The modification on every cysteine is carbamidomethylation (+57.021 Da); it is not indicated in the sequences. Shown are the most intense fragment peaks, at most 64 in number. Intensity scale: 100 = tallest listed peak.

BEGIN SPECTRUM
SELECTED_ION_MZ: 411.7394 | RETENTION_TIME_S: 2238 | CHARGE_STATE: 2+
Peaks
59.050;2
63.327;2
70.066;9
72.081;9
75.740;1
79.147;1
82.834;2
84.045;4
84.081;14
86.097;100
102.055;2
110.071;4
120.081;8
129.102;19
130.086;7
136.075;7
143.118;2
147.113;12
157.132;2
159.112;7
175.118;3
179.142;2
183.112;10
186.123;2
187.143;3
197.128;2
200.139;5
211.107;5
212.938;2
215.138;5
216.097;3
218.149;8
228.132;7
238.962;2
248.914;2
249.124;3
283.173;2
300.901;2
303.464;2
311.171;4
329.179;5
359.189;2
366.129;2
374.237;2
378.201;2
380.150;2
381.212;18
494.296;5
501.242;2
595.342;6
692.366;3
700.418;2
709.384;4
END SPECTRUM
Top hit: LNTIYAK
Confidence in the match: 0.99
Also possible: n/a
Calculated monoisotopic mass: 821.4647 Da
Mass error: -0.6 ppm
Bond coverage: 6 of 6
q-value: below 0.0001
Precursor neutral mass: 821.464 Da
Interpreted peaks: 147.113 = y1, 218.149 = y2, 381.212 = y3, 494.296 = y4, 595.342 = y5, 709.384 = y6, 228.132 = b2, 329.179 = b3, 129.102 = y1-H2O, 130.086 = y1-NH3, 692.366 = y6-NH3, 211.107 = b2-NH3, 311.171 = b3-H2O, 200.139 = a2, 187.143 = TI-CO internal, 197.128 = TI-H2O internal, 215.138 = TI internal, 216.097 = NT internal, 378.201 = TIY internal, 84.081 = imm K-NH3, 86.097 = imm L/I, 136.075 = imm Y

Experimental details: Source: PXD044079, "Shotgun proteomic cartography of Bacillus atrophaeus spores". Organism(s): Bacillus atrophaeus ATCC 9372. Recorded for this sample: strain: ATCC 9372; material: spores; extract: SDS-PAGE single band, trypsin digest. Proteolytic enzyme: trypsin. Tandem mass spectra were obtained on Q Exactive HF.